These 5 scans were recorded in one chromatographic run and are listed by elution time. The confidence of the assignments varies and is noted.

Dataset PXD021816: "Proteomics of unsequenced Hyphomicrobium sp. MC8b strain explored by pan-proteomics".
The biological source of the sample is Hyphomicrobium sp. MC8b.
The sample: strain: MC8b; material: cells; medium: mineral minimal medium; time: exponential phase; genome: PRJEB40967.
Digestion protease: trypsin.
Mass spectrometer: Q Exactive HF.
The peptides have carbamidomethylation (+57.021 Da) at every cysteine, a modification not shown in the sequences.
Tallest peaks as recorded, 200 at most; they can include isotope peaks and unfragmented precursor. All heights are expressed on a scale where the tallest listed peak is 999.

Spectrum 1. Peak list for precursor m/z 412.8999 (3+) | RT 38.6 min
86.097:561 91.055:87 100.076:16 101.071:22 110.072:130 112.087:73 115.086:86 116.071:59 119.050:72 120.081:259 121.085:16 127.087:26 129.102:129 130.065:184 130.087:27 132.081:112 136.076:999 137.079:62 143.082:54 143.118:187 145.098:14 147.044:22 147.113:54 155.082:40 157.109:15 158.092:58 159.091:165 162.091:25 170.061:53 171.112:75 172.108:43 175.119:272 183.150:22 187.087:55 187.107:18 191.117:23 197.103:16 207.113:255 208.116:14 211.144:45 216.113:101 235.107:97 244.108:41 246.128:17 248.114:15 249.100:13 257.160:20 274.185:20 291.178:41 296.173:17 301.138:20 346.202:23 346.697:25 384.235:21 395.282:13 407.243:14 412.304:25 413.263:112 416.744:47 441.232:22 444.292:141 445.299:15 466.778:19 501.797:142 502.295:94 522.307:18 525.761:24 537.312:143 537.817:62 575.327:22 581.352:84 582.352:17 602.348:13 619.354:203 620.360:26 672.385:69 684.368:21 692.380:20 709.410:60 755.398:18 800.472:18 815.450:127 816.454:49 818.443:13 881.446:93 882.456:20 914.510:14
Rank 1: YAAVGRPLFSR
Certainty: 0.85
Close rivals: none close
Molecular formula: C57H89N17O14; Calculated monoisotopic mass: 1235.6775 Da; Precursor error: +0.3 ppm; Bond coverage: 6 of 10; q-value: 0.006; Observed mass: 1235.678 Da; Residues the ladder does not order: A3-V4, G5-R6, L8-S10
Identified fragments:
  86.097 imm L/I
  112.087 imm R-NH3
  115.086 internal AA-CO
  120.081 imm F
  121.085 imm F 13C
  136.076 imm Y
  137.079 imm Y 13C
  143.082 internal AA
  143.118 internal AV-CO
  157.109 y1-H2O
  158.092 y1-NH3
  171.112 internal AV
  175.119 y1
  183.150 internal PL-CO
  207.113 a2
  208.116 a2 13C
  211.144 internal PL
  235.107 b2
  384.235 internal AVGR
  416.744 y7 2+
  501.797 y9 2+
  502.295 y9 2+ 13C
  522.307 y4
  537.312 y10 2+
  537.817 y10 2+ 13C
  619.354 y5
  620.360 y5 13C
  815.450 y7-NH3
  816.454 y7-NH3 13C
  914.510 y8-NH3

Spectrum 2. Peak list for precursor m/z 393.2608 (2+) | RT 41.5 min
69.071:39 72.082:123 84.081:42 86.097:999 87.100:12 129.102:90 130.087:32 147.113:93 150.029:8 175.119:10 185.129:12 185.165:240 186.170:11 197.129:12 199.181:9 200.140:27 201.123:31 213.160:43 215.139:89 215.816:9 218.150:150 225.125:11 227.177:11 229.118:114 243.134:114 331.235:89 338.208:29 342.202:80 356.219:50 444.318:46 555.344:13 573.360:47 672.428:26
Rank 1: ELIVIAK
Certainty: 0.80
Close rivals: none close
Observed mass: 784.507 Da
Identified fragments:
  72.082 imm V
  84.081 imm K-NH3
  86.097 imm L/I
  87.100 imm L/I 13C
  129.102 y1-H2O
  130.087 y1-NH3
  147.113 y1
  185.129 internal IA
  185.165 internal IV-CO
  186.170 internal IV-CO 13C
  199.181 internal LI-CO
  200.140 y2-H2O
  201.123 y2-NH3
  213.160 internal IV
  215.139 a2
  218.150 y2
  225.125 b2-H2O
  227.177 internal LI
  243.134 b2
  331.235 y3
  338.208 b3-H2O
  356.219 b3

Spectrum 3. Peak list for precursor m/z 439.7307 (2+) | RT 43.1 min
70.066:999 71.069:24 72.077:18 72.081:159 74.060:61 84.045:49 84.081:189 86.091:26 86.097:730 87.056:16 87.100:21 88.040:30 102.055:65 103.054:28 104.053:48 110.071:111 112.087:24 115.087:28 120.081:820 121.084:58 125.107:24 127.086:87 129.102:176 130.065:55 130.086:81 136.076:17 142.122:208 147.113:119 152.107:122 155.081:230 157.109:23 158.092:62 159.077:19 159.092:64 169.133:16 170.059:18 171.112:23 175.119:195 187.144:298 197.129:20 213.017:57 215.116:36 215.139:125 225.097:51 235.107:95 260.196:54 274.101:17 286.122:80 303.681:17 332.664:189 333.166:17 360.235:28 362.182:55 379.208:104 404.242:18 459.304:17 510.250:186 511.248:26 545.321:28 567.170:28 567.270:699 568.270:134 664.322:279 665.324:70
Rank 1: LTPGMFGR
Certainty: 0.80
Close rivals: none close
Observed mass: 877.447 Da
Identified fragments:
  70.066 imm P
  71.069 imm P 13C
  74.060 imm T
  86.097 imm L/I
  87.100 imm L/I 13C
  104.053 imm M
  112.087 imm R-NH3
  120.081 imm F
  121.084 imm F 13C
  127.086 internal PG-CO
  155.081 internal PG
  157.109 y1-H2O
  158.092 y1-NH3
  175.119 y1
  187.144 a2
  197.129 b2-H2O
  215.116 y2-NH3
  215.139 b2
  286.122 internal PGM
  332.664 y6 2+
  333.166 y6 2+ 13C
  362.182 y3-NH3
  379.208 y3
  510.250 y4
  511.248 y4 13C
  567.270 y5
  568.270 y5 13C
  664.322 y6
  665.324 y6 13C

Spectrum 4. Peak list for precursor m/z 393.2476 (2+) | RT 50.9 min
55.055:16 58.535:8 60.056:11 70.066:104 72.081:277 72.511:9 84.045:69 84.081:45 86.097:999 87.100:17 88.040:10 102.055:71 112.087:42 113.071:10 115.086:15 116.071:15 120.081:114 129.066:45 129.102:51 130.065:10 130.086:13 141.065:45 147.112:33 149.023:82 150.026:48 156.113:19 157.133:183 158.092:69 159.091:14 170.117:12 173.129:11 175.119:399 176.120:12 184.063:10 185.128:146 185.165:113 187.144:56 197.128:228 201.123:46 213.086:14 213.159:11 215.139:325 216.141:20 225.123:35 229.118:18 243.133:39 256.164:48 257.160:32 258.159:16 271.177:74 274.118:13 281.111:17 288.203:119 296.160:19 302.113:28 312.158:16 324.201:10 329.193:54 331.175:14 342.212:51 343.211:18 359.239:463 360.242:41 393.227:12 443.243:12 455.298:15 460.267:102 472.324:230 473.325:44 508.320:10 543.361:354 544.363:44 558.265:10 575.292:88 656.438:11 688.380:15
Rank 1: ELALALR
Certainty: 0.98
Close rivals: none close
Molecular formula: C35H64N10O10; Calculated monoisotopic mass: 784.4807 Da; Precursor error: -0.1 ppm; Bond coverage: 6 of 6; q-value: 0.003; Observed mass: 784.481 Da; Residues the ladder does not order: none
Identified fragments:
  84.045 imm E-H2O
  86.097 imm L/I
  87.100 imm L/I 13C
  102.055 a1
  112.087 imm R-NH3
  157.133 internal LA-CO
  158.092 y1-NH3
  175.119 y1
  176.120 y1 13C
  185.128 internal LA
  215.139 a2
  216.141 a2 13C
  225.123 b2-H2O
  243.133 b2
  256.164 internal ALA
  271.177 y2-NH3
  288.203 y2
  296.160 b3-H2O
  342.212 y3-NH3
  359.239 y3
  360.242 y3 13C
  455.298 y4-NH3
  472.324 y4
  473.325 y4 13C
  543.361 y5
  544.363 y5 13C
  656.438 y6

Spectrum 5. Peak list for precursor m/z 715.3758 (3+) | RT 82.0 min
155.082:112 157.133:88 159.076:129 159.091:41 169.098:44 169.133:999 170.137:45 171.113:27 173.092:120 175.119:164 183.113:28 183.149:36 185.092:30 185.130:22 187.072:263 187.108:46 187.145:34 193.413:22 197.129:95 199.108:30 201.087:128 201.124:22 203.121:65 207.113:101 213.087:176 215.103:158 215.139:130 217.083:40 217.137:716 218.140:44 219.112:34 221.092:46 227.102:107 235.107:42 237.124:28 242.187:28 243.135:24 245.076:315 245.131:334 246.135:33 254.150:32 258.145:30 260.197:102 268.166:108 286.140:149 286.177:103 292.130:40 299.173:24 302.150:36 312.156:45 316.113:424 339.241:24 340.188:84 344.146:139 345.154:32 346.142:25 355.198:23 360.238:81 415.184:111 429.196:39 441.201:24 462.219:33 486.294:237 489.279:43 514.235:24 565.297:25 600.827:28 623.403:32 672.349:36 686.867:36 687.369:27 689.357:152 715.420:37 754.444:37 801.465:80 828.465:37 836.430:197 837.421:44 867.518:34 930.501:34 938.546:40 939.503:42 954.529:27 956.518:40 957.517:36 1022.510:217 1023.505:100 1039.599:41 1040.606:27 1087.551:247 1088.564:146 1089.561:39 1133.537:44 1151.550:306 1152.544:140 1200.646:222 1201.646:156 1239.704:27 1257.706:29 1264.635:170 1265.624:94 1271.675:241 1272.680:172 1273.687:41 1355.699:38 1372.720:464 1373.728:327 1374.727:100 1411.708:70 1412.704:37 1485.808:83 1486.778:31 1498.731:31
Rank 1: unknown
Observed mass: 2143.106 Da
Some peaks fit a peptide that may have been co-isolated: GEVAYGASFIEWFAEEGKR [z=3] - y1 175.119, b2 187.072, b3 286.140, y3 360.238, y4 489.279, y6 689.357, y7 836.430, y8 1022.510, y9 1151.550, y10 1264.635, y11 1411.708, y12 1498.731